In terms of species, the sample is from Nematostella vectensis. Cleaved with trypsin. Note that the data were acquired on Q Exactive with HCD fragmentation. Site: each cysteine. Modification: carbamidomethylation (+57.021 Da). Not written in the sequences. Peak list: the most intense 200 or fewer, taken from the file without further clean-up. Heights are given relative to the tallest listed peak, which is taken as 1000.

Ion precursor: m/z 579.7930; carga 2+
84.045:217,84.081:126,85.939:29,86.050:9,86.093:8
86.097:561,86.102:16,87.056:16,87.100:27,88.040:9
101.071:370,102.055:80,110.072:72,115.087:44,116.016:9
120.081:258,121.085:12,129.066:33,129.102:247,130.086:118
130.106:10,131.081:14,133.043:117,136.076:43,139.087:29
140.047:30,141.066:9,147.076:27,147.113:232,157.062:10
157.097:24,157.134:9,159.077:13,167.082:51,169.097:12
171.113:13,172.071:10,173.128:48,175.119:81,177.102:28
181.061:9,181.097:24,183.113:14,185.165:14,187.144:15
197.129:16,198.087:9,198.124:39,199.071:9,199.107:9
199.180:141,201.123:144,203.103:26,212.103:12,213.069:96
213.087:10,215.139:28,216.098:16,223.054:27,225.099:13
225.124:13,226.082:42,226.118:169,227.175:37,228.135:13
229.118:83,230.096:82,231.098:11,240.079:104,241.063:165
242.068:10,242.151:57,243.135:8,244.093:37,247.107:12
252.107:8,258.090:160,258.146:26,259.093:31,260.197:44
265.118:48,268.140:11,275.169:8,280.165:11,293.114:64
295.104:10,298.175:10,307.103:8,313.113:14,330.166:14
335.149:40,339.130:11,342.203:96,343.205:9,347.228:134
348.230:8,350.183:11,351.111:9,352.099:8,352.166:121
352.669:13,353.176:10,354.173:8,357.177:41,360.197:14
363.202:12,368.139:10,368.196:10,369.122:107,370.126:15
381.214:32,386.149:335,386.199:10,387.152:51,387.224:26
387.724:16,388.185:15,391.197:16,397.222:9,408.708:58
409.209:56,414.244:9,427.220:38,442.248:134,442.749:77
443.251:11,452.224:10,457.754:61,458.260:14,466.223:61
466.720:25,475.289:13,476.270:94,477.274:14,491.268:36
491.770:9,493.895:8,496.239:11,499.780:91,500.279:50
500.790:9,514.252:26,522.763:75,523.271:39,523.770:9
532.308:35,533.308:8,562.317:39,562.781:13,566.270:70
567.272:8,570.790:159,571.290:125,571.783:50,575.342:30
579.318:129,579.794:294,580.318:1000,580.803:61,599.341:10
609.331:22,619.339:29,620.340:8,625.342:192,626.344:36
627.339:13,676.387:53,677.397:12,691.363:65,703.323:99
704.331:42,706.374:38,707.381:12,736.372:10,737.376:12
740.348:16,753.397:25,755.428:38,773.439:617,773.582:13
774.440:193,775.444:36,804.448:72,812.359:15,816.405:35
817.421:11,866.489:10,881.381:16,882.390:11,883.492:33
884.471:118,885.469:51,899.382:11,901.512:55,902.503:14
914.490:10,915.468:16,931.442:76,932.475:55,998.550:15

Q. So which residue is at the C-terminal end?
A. Lysine (K)

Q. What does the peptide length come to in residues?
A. It contains 10 residues.

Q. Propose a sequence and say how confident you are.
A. CPQPTVESLK
Confidence: 0.99
Not ruled out: none

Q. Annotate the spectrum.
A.
84.045 imm(E-H2O)
84.081 imm(K-NH3)
86.097 imm(L/I)
87.100 imm(L/I) M+1
101.071 imm(Q)
102.055 imm(E)
129.102 y1-H2O
130.086 y1-NH3
130.106 y1-H2O M+1
133.043 a1
147.113 y1
171.113 int. PT-CO
173.128 int. TV-CO
181.097 int. PT-H2O
183.113 int. TV-H2O
198.124 int. PQ-CO
199.107 int. PT
201.123 int. TV
226.118 int. PQ
229.118 int. VE
230.096 a2
231.098 a2 M+1
240.079 b2-H2O
258.090 b2
259.093 b2 M+1
260.197 y2
280.165 int. PTV-H2O
298.175 int. PTV
330.166 int. TVE
347.228 y3
348.230 y3 M+1
368.139 b3-H2O
369.122 b3-NH3
370.126 b3-NH3 M+1
386.149 b3
387.152 b3 M+1
387.224 y7 2+
387.724 y7 2+ M+1
427.220 int. PTVE
442.248 y8-H2O 2+
442.749 y8-H2O 2+ M+1
443.251 y8-H2O 2+ M+2
458.260 y4-H2O
476.270 y4
477.274 y4 M+1
491.268 y9-NH3 2+
491.770 y9-NH3 2+ M+1
499.780 y9 2+
500.279 y9 2+ M+1
514.252 int. PTVES
570.790 precursor-H2O 2+
571.290 precursor-H2O 2+ M+1
575.342 y5
579.794 precursor 2+
627.339 int. PTVESL
676.387 y6
677.397 y6 M+1
755.428 y7-H2O
773.439 y7
774.440 y7 M+1
775.444 y7 M+2
812.359 b7
881.381 b8-H2O
882.390 b8-H2O M+1
883.492 y8-H2O
884.471 y8-NH3
885.469 y8-NH3 M+1
998.550 y9